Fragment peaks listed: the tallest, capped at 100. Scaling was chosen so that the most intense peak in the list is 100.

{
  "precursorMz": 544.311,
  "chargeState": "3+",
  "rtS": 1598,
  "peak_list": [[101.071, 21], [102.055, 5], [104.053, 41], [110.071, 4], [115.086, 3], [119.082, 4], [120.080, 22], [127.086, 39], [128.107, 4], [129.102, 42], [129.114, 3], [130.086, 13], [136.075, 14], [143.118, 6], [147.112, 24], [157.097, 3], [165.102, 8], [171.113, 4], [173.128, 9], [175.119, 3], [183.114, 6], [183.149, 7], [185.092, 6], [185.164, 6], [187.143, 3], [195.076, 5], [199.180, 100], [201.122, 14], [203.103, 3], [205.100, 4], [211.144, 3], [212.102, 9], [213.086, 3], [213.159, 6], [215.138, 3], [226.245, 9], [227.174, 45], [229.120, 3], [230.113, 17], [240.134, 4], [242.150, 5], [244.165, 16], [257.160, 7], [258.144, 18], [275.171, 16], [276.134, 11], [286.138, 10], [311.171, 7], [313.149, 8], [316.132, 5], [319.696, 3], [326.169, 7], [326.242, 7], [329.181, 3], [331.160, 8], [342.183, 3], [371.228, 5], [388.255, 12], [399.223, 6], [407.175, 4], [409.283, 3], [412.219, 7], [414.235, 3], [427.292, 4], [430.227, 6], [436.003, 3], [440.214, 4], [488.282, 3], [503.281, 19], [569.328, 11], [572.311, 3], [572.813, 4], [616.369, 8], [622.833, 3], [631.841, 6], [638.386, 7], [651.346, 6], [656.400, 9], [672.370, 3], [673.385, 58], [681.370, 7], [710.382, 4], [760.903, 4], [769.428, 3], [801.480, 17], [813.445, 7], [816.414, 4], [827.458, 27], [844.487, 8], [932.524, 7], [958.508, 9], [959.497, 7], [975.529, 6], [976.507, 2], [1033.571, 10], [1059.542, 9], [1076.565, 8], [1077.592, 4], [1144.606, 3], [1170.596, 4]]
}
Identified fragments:
- 147.112: y1 +K
- 275.171: y2 +Q
- 388.255: y3 +I
- 503.281: y4 +D
- 616.369: y5 +L
- 673.385: y6 +G
- 844.487: y7 +K(carb)
- 975.529: y8 +M
- 1076.565: y9 +T
- 227.174: b2 +LI
- 326.242: b3 +V
- 427.292: b4 +T
- 656.400: b6 +QT
- 129.102: y1-H2O
- 130.086: y1-NH3
- 257.160: y2-H2O
- 258.144: y2-NH3
- 371.228: y3-NH3
- 827.458: y7-NH3
- 414.235: y7-NH3(2+)
- 958.508: y8-NH3
- 1059.542: y9-NH3
- 409.283: b4-H2O
- 638.386: b6-H2O
- 769.428: b7-H2O
- 199.180: a2
- 143.118: GL-CO internal
- 171.113: GL internal
- 173.128: VT-CO internal
- 183.114: VT-H2O internal
- 185.164: IV-CO internal
- 201.122: VT internal
- 212.102: TQ-H2O internal
- 213.159: IV internal
- 229.120: LD internal
- 230.113: TQ internal
- 242.150: IQ internal
- 286.138: GLD internal
- 311.171: VTQ-H2O internal
- 313.149: TQT-H2O internal
- 329.181: VTQ internal
- 331.160: TQT internal
- 399.223: GLDI internal
- 430.227: VTQT internal
- 101.071: imm. Q
- 104.053: imm. M
Best hit: LIVTQTMK(carb)GLDIQK
Confidence in the match: very likely
Intensity explained: 66%; Backbone bonds with an ion: 12 of 13; Source protein: Beta-lactoglobulin (LGB, P02754); Taxon: Bos taurus; Residues the ladder does not order: none

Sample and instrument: The proteins had been digested by trypsin. What were the spectra measured on? Orbitrap Exploris 480.